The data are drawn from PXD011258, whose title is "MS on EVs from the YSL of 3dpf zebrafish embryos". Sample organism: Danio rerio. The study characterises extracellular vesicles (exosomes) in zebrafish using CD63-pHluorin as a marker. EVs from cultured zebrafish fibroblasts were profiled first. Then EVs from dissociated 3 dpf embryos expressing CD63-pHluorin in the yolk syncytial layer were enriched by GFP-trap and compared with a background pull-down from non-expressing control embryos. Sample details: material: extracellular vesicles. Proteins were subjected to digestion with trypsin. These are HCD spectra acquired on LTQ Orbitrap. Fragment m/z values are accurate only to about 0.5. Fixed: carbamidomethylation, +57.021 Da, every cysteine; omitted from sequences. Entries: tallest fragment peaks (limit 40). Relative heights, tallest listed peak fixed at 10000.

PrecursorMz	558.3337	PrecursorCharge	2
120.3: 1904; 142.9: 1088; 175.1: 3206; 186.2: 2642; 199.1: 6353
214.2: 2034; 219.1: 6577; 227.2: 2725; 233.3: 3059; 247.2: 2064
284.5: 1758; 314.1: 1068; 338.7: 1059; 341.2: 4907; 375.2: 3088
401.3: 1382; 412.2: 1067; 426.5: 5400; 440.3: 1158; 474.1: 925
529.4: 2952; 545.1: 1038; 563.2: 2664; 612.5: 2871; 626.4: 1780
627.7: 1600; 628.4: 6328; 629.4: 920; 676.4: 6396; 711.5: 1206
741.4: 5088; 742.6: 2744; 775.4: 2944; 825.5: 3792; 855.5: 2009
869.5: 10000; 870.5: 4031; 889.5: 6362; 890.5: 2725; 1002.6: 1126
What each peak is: 175.1 y1, 563.2 y4, 676.4 y5, 338.7 y5(2+), 775.4 y6, 889.5 y7, 1002.6 y8, 227.2 b2, 341.2 b3, 440.3 b4, 199.1 a2, 890.5 y7 iso1
First choice: LLNVLM[+15.9949]QLR (very high)
Chemical formula: C49H90N14O13S
Calculated mass: 1114.6533 Da
Mass error: -0.4 ppm
Intensity explained: 34%
Cleavages seen: 6 of 8
Measured neutral mass: 1114.653 Da
Order taken from the database: M6-L8